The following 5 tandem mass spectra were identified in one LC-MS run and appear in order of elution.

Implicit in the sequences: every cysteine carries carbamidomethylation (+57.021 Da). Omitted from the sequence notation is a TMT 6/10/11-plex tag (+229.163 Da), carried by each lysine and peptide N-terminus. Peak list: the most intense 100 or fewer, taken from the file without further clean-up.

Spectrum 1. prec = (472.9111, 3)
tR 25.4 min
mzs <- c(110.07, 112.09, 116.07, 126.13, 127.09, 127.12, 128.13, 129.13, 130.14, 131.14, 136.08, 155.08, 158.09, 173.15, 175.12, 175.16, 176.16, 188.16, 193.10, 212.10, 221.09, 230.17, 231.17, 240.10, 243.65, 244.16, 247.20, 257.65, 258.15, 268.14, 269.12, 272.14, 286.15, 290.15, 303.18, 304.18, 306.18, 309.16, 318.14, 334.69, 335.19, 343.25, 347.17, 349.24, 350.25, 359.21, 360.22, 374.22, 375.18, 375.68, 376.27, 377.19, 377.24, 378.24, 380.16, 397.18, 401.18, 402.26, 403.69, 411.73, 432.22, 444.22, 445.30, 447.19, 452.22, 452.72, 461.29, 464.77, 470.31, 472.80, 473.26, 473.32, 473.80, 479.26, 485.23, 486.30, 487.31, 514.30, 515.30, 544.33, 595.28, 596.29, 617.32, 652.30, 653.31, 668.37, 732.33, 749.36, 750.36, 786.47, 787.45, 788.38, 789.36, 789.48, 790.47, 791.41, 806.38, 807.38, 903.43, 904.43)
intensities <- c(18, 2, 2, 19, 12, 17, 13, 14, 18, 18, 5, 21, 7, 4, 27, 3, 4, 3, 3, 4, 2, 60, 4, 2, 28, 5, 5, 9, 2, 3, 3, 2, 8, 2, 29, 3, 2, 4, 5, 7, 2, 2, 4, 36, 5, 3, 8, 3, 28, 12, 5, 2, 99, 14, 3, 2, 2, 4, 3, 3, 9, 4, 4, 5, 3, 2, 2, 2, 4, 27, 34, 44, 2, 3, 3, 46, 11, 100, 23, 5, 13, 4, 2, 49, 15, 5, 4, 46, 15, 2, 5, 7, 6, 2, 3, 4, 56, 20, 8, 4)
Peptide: FHPGPGYEQR - 0.99
Modified residues: only the fixed ones
Theoretical neutral mass: 1415.7149 Da
Share of listed intensity explained: 78%
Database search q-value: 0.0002
Source protein: Prostaglandin F2 receptor negative regulator (Ptgfrn, Q9WV91)
Protein's organism: Mus musculus
Neutral mass: 1415.711 Da
Explained peaks: 175.12 y1, 303.18 y2, 432.22 y3, 595.28 y4, 652.30 y5, 749.36 y6, 375.18 y6 2+, 806.38 y7, 403.69 y7 2+, 903.43 y8, 452.22 y8 2+, 377.24 b1, 514.30 b2, 257.65 b2 2+, 306.18 b3 2+, 668.37 b4, 334.69 b4 2+, 411.73 b6 2+, 158.09 y1-NH3, 286.15 y2-NH3, 318.14 y5-NH3 2+, 732.33 y6-NH3, 349.24 a1, 486.30 a2, 127.09 internal PG-CO, 155.08 internal PG, 193.10 internal GY-CO, 212.10 internal GPG, 221.09 internal GY, 309.16 internal PGPG, 447.19 internal PGYE, 110.07 Imm-H, 112.09 Imm-R-NH3, 136.08 Imm-Y, 230.17 cleaved tag, 126.13 reporter ion, 127.12 reporter ion, 128.13 reporter ion, 129.13 reporter ion, 130.14 reporter ion, 131.14 reporter ion, 231.17 cleaved tag iso1, 258.15 b2 2+ iso1, 304.18 y2 iso1, 335.19 b4 2+ iso1, 350.25 a1 iso1, 375.68 y6 2+ iso1, 378.24 b1 iso1, 452.72 y8 2+ iso1, 487.31 a2 iso1, 515.30 b2 iso1, 596.29 y4 iso1, 653.31 y5 iso1, 750.36 y6 iso1, 807.38 y7 iso1, 904.43 y8 iso1

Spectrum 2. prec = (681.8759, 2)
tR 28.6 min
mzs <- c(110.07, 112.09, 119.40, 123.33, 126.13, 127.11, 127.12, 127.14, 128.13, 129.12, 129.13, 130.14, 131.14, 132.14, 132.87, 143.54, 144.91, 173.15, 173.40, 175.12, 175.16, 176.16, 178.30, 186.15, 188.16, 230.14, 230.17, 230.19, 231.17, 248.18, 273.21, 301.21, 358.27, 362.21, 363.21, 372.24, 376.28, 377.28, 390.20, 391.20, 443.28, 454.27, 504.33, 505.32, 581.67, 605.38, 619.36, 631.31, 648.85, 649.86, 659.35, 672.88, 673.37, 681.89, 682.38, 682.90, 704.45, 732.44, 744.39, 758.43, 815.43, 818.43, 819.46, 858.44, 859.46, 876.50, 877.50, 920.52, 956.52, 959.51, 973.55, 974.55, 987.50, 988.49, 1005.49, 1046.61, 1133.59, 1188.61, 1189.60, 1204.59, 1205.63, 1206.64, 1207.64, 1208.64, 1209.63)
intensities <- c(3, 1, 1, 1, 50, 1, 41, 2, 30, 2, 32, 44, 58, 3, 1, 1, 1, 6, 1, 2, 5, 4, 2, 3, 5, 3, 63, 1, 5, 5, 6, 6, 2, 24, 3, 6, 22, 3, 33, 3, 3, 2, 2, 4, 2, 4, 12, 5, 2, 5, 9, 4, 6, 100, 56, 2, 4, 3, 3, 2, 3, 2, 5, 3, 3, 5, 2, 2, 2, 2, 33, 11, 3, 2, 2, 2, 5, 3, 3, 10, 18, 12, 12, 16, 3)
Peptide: CPGSINEK - 0.99
Modified residues: only the fixed ones
Theoretical neutral mass: 1361.7379 Da
Share of listed intensity explained: 58%
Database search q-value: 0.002
Source protein: SPARC-related modular calcium-binding protein 2 (Smoc2, Q8CD91)
Protein's organism: Mus musculus
Neutral mass: 1361.737 Da
Explained peaks: 376.28 y1, 505.32 y2, 619.36 y3, 732.44 y4, 876.50 y6, 973.55 y7, 390.20 b1, 631.31 b4, 744.39 b5, 858.44 b6, 358.27 y1-H2O, 859.46 y6-NH3, 956.52 y7-NH3, 362.21 a1, 673.37 p-NH3 2+, 230.17 cleaved tag, 126.13 reporter ion, 127.12 reporter ion, 128.13 reporter ion, 129.13 reporter ion, 130.14 reporter ion, 131.14 reporter ion, 132.14 reporter ion iso1, 231.17 cleaved tag iso1, 363.21 a1 iso1, 377.28 y1 iso1, 391.20 b1 iso1, 877.50 y6 iso1, 974.55 y7 iso1

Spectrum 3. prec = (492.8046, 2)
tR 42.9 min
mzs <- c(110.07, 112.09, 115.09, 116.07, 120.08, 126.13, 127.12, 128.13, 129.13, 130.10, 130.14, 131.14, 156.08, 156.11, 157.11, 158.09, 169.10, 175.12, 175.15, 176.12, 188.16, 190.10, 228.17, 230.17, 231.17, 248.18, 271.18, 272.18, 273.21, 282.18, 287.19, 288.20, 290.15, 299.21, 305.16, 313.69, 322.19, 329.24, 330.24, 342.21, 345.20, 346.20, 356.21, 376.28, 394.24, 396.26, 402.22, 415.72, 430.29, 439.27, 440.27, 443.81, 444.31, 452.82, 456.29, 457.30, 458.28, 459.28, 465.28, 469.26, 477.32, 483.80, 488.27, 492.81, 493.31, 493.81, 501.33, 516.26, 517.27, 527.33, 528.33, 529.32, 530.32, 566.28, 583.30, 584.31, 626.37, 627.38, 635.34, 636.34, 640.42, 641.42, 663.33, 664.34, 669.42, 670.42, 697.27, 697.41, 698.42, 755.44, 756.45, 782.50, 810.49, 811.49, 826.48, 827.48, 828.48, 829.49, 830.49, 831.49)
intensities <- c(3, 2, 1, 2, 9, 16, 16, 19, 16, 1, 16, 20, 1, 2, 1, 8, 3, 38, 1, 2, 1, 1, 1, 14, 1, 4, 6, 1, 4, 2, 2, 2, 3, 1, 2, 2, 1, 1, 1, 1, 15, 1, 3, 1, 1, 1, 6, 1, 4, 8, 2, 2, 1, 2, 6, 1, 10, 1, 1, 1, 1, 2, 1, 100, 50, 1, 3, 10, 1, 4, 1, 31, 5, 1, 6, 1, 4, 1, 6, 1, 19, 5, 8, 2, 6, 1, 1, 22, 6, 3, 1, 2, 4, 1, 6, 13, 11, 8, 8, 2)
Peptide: DLAPALR - 0.98
Modified residues: only the fixed ones
Theoretical neutral mass: 983.5967 Da
Share of listed intensity explained: 76%
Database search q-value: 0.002
Neutral mass: 983.595 Da
Explained peaks: 175.12 y1, 288.20 y2, 456.29 y4, 527.33 y5, 640.42 y6, 345.20 b1, 458.28 b2, 529.32 b3, 626.37 b4, 697.41 b5, 810.49 b6, 157.11 y1-H2O, 158.09 y1-NH3, 271.18 y2-NH3, 342.21 y3-NH3, 439.27 y4-NH3, 430.29 a2, 501.33 a3, 669.42 a5, 782.50 a6, 483.80 p-H2O 2+, 492.81 p 2+, 169.10 internal AP, 282.18 internal LAP, 112.09 Imm-R-NH3, 230.17 cleaved tag, 126.13 reporter ion, 127.12 reporter ion, 128.13 reporter ion, 129.13 reporter ion, 130.14 reporter ion, 131.14 reporter ion, 176.12 y1 iso1, 231.17 cleaved tag iso1, 346.20 b1 iso1, 440.27 y4-NH3 iso1, 457.30 y4 iso1, 459.28 b2 iso1, 493.31 p 2+ iso1, 493.81 p 2+ iso2, 530.32 b3 iso1, 627.38 b4 iso1, 641.42 y6 iso1, 670.42 a5 iso1, 698.42 b5 iso1, 811.49 b6 iso1

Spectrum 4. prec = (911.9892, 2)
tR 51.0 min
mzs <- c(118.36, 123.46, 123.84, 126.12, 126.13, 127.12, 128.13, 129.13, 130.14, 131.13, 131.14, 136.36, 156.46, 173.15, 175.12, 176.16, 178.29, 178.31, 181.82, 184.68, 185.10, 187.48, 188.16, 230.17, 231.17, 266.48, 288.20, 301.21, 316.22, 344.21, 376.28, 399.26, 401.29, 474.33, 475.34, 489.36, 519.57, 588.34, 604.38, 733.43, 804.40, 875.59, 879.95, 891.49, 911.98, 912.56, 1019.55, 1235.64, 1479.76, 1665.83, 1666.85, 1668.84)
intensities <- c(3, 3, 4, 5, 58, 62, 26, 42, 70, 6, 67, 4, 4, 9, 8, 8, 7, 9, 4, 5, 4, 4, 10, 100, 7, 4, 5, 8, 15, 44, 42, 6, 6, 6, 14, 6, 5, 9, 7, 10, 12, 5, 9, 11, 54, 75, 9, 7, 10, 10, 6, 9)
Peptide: NPFSEQGTEEVK - 0.90
Modified residues: only the fixed ones
Theoretical neutral mass: 1821.9514 Da
Share of listed intensity explained: 73%
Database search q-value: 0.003
Neutral mass: 1821.964 Da
Explained peaks: 376.28 y1, 475.34 y2, 604.38 y3, 733.43 y4, 891.49 y6, 1019.55 y7, 1235.64 y9, 1479.76 y11, 344.21 b1, 588.34 b3, 804.40 b5, 316.22 a1, 911.98 p 2+, 230.17 cleaved tag, 126.12 reporter ion, 126.13 reporter ion, 127.12 reporter ion, 128.13 reporter ion, 129.13 reporter ion, 130.14 reporter ion, 131.14 reporter ion, 231.17 cleaved tag iso1

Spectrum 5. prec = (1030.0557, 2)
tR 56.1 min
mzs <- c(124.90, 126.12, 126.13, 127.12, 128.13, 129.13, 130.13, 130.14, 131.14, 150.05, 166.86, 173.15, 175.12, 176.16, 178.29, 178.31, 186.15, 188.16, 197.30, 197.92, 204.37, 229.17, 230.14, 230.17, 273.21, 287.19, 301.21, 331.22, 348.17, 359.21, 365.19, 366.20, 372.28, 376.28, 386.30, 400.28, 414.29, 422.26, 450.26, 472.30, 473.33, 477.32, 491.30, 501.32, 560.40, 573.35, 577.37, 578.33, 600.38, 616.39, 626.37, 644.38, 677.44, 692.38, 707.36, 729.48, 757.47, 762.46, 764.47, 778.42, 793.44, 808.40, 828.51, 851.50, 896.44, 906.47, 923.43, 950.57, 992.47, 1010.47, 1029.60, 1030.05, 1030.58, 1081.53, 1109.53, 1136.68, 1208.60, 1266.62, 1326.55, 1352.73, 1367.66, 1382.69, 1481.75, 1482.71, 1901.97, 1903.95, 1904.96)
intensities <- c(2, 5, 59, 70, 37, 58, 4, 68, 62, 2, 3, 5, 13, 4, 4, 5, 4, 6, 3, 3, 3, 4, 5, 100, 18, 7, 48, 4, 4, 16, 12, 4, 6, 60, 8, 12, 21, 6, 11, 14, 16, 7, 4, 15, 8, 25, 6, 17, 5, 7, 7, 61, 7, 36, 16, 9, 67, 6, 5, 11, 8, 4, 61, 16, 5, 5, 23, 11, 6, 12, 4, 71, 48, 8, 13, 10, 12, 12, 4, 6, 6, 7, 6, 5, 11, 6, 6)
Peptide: GYQETDSVVSSVTTK - 0.99
Modified residues: only the fixed ones
Theoretical neutral mass: 2058.0887 Da
Share of listed intensity explained: 51%
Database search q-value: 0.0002
Neutral mass: 2058.097 Da
Explained peaks: 376.28 y1, 477.32 y2, 677.44 y4, 764.47 y5, 851.50 y6, 950.57 y7, 1136.68 y9, 287.19 b1, 450.26 b2, 707.36 b4, 808.40 b5, 923.43 b6, 1010.47 b7, 1109.53 b8, 1208.60 b9, 1481.75 b12, 422.26 a2, 1030.05 p 2+, 230.17 cleaved tag, 126.12 reporter ion, 126.13 reporter ion, 127.12 reporter ion, 128.13 reporter ion, 129.13 reporter ion, 130.13 reporter ion, 130.14 reporter ion, 131.14 reporter ion

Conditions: Species listed for the study: Homo sapiens and Mus musculus. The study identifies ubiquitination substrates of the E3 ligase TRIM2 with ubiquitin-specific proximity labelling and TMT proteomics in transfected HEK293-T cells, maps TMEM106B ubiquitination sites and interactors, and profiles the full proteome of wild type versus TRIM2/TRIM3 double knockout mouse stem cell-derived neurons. Lysis, reduction/alkylation, SP3 trypsin digestion, TMT isobaric labelling, pooling, offline high pH reversed-phase fractionation; nanoLC C18 with DDA on Orbitrap Fusion Lumos, positive mode. Conditions of this sample: method: TMT isobaric labelling, high pH reversed-phase fractionation, nanoLC-MS/MS DDA; fraction: fraction 10. The sample was digested using trypsin. Dissociation method: HCD.